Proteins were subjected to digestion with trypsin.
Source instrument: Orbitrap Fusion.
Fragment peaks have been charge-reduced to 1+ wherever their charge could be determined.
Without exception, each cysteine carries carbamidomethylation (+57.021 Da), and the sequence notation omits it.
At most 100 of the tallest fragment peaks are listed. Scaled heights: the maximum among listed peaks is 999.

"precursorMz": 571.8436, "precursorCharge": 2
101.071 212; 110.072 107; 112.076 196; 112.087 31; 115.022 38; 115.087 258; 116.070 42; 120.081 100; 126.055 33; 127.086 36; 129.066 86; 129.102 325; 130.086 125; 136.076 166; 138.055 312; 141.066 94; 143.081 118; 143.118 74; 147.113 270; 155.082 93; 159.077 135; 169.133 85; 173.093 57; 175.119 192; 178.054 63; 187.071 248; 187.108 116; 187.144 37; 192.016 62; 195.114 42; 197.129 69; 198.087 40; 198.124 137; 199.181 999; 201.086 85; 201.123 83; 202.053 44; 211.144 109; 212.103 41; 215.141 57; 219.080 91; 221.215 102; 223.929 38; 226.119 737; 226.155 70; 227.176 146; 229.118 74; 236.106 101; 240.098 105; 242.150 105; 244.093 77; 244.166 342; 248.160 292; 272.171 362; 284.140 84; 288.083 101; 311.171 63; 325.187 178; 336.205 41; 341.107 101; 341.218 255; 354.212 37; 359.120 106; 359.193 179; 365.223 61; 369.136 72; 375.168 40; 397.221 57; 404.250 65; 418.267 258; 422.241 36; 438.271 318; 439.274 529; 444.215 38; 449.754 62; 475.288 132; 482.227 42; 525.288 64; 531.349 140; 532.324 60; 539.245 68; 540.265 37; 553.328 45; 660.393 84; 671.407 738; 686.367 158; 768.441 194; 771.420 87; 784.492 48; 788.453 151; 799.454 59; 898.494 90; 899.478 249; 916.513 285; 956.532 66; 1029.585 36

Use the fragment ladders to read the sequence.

The 2+ precursor ion, m/z 571.8436, has neutral mass 1141.673 Da.

y ions: C-terminus first, starting mass water plus a proton (19.018):
y1 147.113: +128.095 = K
y2 248.160: +101.047 = T
y4 418.267: +170.107 = a gap that may be A + V, or G + L/I (this step gives no order)
y5 531.349: +113.082 = L/I
y6 660.393: +129.044 = E
y7 788.453: +128.060 = Q
y8 916.513: +128.060 = Q
How far from the last y ion to MH+? 226.17 = tentatively L/I + L/I

Partial sequence: {226.17}QQEL{170.107}TK. Any L could be I.

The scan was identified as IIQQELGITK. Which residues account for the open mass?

II weighs 226.168, for the gap of 226.17.
GI weighs 170.106, for the gap of 170.107.
Peptide mass: 1141.671 Da (calculated).

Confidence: very strong, 99%
What each peak is:
m/z 199.181: a2+
m/z 129.102: y1-H2O+
m/z 248.160: y2+
m/z 916.513: y8+
m/z 147.113: y1+
m/z 418.267: y4+
m/z 899.478: y8-NH3+
m/z 101.071: imm(Q)
m/z 788.453: y7+
m/z 227.176: b2+
m/z 531.349: y5+
m/z 130.086: y1-NH3+
m/z 898.494: y8-H2O+
m/z 771.420: y7-NH3+
m/z 660.393: y6+
m/z 449.754: y8-H2O++